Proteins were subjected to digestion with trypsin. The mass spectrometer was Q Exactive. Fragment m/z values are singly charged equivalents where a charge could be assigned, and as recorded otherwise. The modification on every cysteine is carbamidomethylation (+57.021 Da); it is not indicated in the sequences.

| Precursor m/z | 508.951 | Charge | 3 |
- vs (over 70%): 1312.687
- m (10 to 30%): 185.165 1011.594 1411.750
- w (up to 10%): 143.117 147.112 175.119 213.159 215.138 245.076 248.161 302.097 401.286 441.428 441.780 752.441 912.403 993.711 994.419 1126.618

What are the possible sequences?
LVGEDEIPRDILR (confidence 0.99)

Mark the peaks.
- y1, 175.119
- a2, 185.165
- b2, 213.159
- int ED, 245.076
- int GED, 302.097
- y3, 401.286
- y7^2+, 441.780
- y6-NH3, 752.441
- y8, 1011.594
- y9, 1126.618
- y11, 1312.687
- y12, 1411.750